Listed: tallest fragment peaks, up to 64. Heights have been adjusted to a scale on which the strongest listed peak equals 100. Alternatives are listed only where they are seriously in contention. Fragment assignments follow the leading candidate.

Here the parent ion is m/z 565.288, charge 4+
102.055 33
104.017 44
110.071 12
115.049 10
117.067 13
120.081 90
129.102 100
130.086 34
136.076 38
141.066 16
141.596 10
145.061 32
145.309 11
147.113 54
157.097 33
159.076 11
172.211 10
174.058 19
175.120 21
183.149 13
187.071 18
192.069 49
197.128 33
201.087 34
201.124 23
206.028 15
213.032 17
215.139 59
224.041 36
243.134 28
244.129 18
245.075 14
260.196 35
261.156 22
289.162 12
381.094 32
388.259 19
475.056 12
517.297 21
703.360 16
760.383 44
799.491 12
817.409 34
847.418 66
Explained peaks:
a1	102.06
imm(H)	110.07
int(GG)	115.05
int(SG-CO)	117.07
imm(F)	120.08
y1-H2O	129.10
y1-NH3	130.09
int(GT-H2O)	141.07
int(SG)	145.06
y1	147.11
int(GV)	157.10
int(GT)	159.08
int(GE)	187.07
int(AE)	201.09
a2	215.14
b2	243.13
int(GVS)	244.13
y2	260.20
y4	388.26
y5	517.30
y7	703.36
y8	760.38
y9	847.42
Match: ELAESGIHFIGTGVSGGEEGALK
Confidence in the match: fairly high, 90%
Mods: none
Calculated mass: 2257.1226 Da
Bond coverage: 8 of 22
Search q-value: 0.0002
Source protein: 6-phosphogluconate dehydrogenase, NADP(+)-dependent, decarboxylating (gndA, P80859)
Location: 114-136
Protein's organism: Bacillus subtilis
Observed mass: 2257.123 Da

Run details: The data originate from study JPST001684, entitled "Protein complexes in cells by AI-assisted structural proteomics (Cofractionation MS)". Material from Bacillus subtilis subsp. subtilis str. 168 was analysed. Recorded for this sample: strain: 168. The proteins were cleaved with trypsin. MS/MS acquired on Q Exactive.